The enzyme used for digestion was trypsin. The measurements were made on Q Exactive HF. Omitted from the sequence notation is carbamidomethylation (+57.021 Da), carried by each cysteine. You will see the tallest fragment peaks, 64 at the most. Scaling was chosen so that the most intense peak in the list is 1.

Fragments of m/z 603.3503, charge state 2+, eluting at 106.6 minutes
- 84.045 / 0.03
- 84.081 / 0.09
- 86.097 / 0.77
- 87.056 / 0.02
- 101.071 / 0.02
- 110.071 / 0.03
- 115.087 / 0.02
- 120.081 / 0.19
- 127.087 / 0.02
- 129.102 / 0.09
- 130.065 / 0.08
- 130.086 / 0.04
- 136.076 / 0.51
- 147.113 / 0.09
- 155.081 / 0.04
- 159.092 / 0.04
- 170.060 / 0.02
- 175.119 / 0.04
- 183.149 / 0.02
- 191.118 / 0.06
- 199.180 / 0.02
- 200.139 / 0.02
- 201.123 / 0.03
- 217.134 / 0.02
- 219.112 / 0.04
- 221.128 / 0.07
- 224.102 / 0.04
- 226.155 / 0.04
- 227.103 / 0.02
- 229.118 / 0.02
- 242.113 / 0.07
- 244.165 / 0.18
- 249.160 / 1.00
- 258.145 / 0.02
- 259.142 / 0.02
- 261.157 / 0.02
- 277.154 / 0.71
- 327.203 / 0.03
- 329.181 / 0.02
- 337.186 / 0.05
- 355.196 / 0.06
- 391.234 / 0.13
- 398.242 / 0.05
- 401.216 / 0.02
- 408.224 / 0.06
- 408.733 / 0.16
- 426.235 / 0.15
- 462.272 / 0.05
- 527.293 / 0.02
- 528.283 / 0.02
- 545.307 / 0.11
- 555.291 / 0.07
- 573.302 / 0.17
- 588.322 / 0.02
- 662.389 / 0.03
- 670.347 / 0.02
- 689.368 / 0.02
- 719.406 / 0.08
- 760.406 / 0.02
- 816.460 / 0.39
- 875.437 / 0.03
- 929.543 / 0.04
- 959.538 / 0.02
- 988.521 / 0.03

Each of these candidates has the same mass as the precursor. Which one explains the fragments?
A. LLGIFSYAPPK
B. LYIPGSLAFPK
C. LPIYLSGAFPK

Candidate B.

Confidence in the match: almost certain, 99%
Peaks accounted for: immonium K-NH3 (84.081); immonium L/I (86.097); immonium F (120.081); internal-PG-CO (127.087); y1-H2O (129.102); y1-NH3 (130.086); immonium Y (136.076); y1 (147.113); internal-PG (155.081); internal-SL (201.123); internal-PGS-H2O (224.102); y2-H2O (226.155); internal-PGS (242.113); y2 (244.165); a2 (249.160); internal-GSL (258.145); b2-H2O (259.142); b2 (277.154); internal-GSLA (329.181); internal-IPGS (355.196); y3 (391.234); y8++ (408.733); internal-PGSLA (426.235); y4 (462.272); internal-PGSLAF (573.302); y6 (662.389); y7 (719.406); y8 (816.460); y9 (929.543)
Likely also present: AFLDATGGLWR (2+, m/z 603.82): y1 (175.119); b2 (219.112); y5 (588.322); y6 (689.368); y7 (760.406); y8 (875.437); y9 (988.521)